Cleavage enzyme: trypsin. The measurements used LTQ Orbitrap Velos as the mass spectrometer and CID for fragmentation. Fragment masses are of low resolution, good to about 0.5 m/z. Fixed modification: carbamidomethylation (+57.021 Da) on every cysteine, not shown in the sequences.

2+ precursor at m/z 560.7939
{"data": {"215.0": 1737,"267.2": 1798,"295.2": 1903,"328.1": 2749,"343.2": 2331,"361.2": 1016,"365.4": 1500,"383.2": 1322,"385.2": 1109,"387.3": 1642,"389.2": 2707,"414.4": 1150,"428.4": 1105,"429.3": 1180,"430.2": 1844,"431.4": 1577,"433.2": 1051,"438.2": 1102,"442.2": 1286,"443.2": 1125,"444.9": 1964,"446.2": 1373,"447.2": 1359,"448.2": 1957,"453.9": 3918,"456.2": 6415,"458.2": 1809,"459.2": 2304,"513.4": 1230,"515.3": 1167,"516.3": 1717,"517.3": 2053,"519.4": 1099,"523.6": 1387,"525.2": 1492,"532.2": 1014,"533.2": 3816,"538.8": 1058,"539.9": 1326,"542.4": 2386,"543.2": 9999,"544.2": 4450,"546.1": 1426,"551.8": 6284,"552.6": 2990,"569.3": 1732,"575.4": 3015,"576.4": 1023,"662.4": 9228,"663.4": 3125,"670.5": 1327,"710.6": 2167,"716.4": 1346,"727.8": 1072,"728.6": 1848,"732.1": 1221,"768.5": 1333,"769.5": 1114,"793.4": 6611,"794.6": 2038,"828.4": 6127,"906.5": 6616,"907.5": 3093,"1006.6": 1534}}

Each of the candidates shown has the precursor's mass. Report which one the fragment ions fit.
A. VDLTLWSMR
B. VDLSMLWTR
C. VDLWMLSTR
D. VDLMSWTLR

Candidate D. Count the b and y ions that match: 8 for A, 7 for B, 5 for C and 11 for D.

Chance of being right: 99%
Labelled peaks: 389.2 = y3 +TLR, 575.4 = y4 +W, 662.4 = y5 +S, 793.4 = y6 +M, 906.5 = y7 +L, 453.9 = y7(2+), 215.0 = b2 +VD, 328.1 = b3 +L, 459.2 = b4 +M, 551.8 = p-H2O(2+), 576.4 = y4+i, 663.4 = y5+i, 794.6 = y6+i, 907.5 = y7+i